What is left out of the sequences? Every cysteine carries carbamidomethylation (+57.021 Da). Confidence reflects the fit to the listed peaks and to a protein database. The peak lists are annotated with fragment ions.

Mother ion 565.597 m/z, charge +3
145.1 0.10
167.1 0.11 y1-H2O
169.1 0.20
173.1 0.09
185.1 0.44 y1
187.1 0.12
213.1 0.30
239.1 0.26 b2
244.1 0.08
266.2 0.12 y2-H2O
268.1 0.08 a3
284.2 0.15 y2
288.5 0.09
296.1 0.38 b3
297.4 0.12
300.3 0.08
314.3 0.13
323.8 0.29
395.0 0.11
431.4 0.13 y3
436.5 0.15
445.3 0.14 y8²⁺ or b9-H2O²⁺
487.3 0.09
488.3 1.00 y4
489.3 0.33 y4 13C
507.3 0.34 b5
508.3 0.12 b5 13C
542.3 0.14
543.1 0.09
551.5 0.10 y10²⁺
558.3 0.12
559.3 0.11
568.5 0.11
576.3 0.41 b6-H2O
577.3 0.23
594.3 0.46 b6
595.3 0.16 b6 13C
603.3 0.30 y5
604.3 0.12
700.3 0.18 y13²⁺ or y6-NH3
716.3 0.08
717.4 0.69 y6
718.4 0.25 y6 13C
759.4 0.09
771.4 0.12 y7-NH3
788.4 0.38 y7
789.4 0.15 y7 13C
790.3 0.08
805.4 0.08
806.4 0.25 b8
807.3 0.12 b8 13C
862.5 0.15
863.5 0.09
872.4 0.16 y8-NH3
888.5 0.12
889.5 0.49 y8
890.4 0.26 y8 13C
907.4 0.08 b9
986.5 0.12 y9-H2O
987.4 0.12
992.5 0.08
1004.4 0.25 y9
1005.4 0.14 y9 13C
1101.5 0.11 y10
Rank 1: HTGPNSPDTANDGFVR(+10) (very strong)
Elemental formula: C64[13C]6H105N19[15N]4O26; Monoisotopic mass: 1693.7684 Da; Cleavages seen: 13 of 15; Measured neutral mass: 1693.769 Da

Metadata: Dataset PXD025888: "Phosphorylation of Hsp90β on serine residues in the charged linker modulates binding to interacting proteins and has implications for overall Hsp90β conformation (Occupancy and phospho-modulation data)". The material is from Homo sapiens. For these measurements the instrument was Orbitrap Fusion. Fragments were measured at unit resolution, so match them within 0.5 m/z.